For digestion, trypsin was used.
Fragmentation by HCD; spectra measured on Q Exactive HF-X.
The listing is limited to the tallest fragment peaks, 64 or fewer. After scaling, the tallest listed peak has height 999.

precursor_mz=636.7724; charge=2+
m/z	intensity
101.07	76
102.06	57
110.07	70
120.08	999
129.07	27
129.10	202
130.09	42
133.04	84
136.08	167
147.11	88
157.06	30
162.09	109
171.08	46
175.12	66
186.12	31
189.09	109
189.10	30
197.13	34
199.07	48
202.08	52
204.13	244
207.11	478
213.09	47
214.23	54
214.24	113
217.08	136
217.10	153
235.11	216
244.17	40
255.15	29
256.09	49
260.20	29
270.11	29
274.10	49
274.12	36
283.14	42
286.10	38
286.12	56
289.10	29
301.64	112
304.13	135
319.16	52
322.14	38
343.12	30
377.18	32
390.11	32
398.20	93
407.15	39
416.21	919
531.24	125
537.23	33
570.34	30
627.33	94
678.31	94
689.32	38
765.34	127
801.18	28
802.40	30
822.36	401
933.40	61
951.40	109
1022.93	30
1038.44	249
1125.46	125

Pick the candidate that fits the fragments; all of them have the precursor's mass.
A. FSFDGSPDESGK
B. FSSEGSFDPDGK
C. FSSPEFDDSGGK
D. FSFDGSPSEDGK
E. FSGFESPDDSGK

The peptide is FSSEGSFDPDGK (B). Matching the b and y ions to the spectrum gives 5 for A, 12 for B, 7 for C, 6 for D and 5 for E.

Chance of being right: 0.99
Ion assignments: imm E = 102.06; imm F = 120.08; y(1)-H2O = 129.10; y(1)-NH3 = 130.09; y(1) = 147.11; y(2)-H2O = 186.12; internal SE-CO = 189.09; internal SE-H2O = 199.07; y(2) = 204.13; a(2) = 207.11; internal DP = 213.09; internal SE = 217.08; b(2)-H2O = 217.10; b(2) = 235.11; internal SEG-H2O = 256.09; internal PDG = 270.11; internal SEG = 274.10; b(3)-H2O = 304.13; y(3) = 319.16; b(3) = 322.14; y(4)-H2O = 398.20; internal GSFD = 407.15; y(4) = 416.21; y(5) = 531.24; y(6) = 678.31; y(7) = 765.34; y(8) = 822.36; y(9)-H2O = 933.40; y(9) = 951.40; y(10) = 1038.44